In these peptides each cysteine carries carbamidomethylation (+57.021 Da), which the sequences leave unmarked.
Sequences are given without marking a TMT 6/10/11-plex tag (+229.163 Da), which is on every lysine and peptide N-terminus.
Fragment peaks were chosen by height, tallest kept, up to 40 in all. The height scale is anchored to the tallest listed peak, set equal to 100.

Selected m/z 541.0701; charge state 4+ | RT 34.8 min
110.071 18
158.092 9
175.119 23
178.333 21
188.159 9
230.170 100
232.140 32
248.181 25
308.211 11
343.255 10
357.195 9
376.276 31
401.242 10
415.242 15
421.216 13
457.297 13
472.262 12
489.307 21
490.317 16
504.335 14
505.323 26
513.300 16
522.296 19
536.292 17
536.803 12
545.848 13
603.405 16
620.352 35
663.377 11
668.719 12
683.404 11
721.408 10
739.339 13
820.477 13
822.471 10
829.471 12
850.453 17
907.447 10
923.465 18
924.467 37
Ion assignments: y1 = 376.276 | y2 = 505.323 | y3 = 620.352 | y4++ = 489.307 | y5++ = 545.848 | b6 = 829.471 | b6++ = 415.242 | b7++ = 472.262 | b8++ = 536.292 | b3-NH3 = 513.300 | b5-NH3 = 683.404 | cleaved tag = 230.170
Sequences that fit:
  RGSIGENQIKDEK - high, 99%
Modifications: only the fixed ones; Elemental formula: C84[13C]12H164N23[15N]3O29; Monoisotopic mass: 2160.2471 Da; Mass error: +1.9 ppm; Share of listed intensity explained: 42%; Bonds covered: 7 of 12; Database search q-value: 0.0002; From protein: Isoform 4 of Caldesmon (CALD1, Q05682-4); Protein's organism: Homo sapiens; Neutral mass: 2160.251 Da; Stretches of unproven order: R1-E6

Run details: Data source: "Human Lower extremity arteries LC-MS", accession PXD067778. Species: Homo sapiens. Sample details: material: lower extremity artery. Digested with trypsin. Fragmentation: HCD; instrument: TripleTOF 5600.